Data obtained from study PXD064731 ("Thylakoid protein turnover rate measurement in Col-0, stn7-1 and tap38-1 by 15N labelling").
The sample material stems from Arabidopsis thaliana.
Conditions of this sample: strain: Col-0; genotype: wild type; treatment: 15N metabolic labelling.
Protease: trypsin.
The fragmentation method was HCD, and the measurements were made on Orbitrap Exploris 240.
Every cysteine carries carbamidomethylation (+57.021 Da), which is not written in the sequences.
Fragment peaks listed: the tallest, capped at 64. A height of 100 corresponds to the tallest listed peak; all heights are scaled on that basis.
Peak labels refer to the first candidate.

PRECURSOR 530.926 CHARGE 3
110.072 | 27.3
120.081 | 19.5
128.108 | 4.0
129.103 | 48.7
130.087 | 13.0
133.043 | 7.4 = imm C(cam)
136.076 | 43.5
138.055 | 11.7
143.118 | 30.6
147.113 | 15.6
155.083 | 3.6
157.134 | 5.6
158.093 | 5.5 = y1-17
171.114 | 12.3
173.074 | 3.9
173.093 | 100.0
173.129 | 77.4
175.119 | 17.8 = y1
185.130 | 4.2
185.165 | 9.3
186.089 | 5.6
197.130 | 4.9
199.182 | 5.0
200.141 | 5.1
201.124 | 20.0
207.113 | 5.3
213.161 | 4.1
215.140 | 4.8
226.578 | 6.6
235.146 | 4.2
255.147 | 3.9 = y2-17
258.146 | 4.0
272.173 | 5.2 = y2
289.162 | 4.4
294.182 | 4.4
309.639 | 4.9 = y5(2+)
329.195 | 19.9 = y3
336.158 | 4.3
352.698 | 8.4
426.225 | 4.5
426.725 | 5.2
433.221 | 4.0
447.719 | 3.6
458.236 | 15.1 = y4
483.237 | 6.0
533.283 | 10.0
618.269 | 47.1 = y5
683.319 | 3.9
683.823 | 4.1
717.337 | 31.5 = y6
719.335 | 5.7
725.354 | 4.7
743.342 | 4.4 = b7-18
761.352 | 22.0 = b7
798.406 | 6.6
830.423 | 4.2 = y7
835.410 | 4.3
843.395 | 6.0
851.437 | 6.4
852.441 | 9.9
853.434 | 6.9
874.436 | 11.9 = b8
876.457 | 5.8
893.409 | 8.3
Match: LKMDGSEIVCEGPR
Assignment confidence: 98%
Modified residues: only the fixed ones; Chemical formula: C65H111N19O23S2; Explained intensity: 24%; Bonds covered: 7 of 13